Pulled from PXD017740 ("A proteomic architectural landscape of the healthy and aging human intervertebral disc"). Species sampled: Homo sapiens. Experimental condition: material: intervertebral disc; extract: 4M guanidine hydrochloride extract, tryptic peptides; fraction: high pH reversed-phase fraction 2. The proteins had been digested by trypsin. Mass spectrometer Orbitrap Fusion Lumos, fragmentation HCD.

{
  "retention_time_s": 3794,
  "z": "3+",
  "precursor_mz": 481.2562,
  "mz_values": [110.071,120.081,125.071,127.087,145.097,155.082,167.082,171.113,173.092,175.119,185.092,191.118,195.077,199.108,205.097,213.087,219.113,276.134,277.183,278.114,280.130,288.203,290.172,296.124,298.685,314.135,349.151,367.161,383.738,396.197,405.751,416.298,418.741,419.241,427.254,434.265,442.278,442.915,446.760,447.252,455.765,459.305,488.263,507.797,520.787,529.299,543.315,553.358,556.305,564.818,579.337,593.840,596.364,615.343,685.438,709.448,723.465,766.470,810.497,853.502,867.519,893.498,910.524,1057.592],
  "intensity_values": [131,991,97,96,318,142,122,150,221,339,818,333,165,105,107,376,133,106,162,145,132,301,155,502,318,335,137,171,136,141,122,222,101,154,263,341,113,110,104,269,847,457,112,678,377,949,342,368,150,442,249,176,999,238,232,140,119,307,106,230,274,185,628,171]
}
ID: DPTAFGSGIHK[+43.0058]IR
Confidence in the match: probable, 90%
Modified residues: carbamylation on K11 | Molecular formula: C63H100N20O19 | Intensity explained: 77% | Species: Homo sapiens | Precursor neutral mass: 1440.747 Da | Order not fixed by the main ion series: none
Peak identities: 175.119 (y1); 288.203 (y2); 459.305 (y3); 596.364 (y4); 298.685 (y4++); 709.448 (y5); 766.470 (y6); 383.738 (y6++); 853.502 (y7); 427.254 (y7++); 910.524 (y8); 455.765 (y8++); 1057.592 (y9); 529.299 (y9++); 564.818 (y10++); 615.343 (y11++); 442.915 (y12+++); 213.087 (b2); 314.135 (b3); 442.278 (y3-NH3); 579.337 (y4-NH3); 290.172 (y4-NH3++); 418.741 (y7-NH3++); 893.498 (y8-NH3); 446.760 (y8-H2O++); 447.252 (y8-NH3++); 520.787 (y9-NH3++); 556.305 (y10-NH3++); 195.077 (b2-H2O); 296.124 (b3-H2O); 367.161 (b4-H2O); 185.092 (a2); 145.097 (internal TA-CO); 155.082 (internal TA-H2O); 171.113 (internal GI); 173.092 (internal TA); 191.118 (internal AF-CO); 199.108 (internal PT); 205.097 (internal FG); 219.113 (internal AF); 276.134 (internal AFG); 349.151 (internal FGSG); 110.071 (H immonium); 120.081 (F immonium)